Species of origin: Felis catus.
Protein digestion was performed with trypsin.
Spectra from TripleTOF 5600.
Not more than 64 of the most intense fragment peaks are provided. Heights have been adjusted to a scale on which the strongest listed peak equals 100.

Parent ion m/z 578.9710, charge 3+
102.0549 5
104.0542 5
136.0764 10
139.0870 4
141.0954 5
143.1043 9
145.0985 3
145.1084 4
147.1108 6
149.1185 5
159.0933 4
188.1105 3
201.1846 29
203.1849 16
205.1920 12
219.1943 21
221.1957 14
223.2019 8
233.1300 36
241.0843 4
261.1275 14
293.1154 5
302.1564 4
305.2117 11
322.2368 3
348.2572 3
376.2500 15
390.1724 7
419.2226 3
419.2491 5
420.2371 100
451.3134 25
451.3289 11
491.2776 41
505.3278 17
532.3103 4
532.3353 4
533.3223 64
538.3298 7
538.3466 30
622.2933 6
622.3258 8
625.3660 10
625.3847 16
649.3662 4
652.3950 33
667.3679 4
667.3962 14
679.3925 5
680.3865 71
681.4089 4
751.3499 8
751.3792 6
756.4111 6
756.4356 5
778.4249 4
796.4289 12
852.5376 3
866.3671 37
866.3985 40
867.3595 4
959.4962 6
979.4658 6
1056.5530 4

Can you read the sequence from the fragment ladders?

With a charge of 3+, the precursor at m/z 578.9710 amounts to 1733.891 Da as a neutral molecule.

Starting from water plus a proton (19.018), the y series reads from the C-terminus:
y1 451.3134: +432.2956 = K(+304.21)
y2 538.3466: +87.0332 = S
y3 625.3847: +87.0381 = S
y4 756.4111: +131.0264 = M
Difference between MH+ and the last y ion: 978.49 = a gap that this step does not resolve

b fragments, read from the N-terminus, starting with one proton (1.007):
b1 376.2500: +375.2427 = A with the terminal +304.21
b2 491.2776: +115.0276 = D
b3 622.3258: +131.0482 = M
b4 751.3499: +129.0241 = E
b6 979.4658: +228.1159 = a gap that may be D + L/I, or E + V (this step gives no order)

These singly charged ions give only part of the sequence: [iTRAQ8plex]-ADME[228.1159 Da]MSSK[iTRAQ8plex].

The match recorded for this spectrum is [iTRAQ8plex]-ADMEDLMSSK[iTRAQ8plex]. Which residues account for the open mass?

- DL: calculated 228.111, observed 228.1159
The peptide's calculated mass is 1733.879 Da.

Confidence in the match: 90%
Ions assigned: 102.0549 E immonium | 104.0542 M immonium | 305.2117 tag ion | 348.2572 a1+ | 376.2500 b1+ | 451.3134 y1+ | 491.2776 b2+ | 538.3466 y2+ | 622.3258 b3+ | 625.3847 y3+ | 751.3499 b4+ | 756.4111 y4+ | 866.3985 b5+ | 979.4658 b6+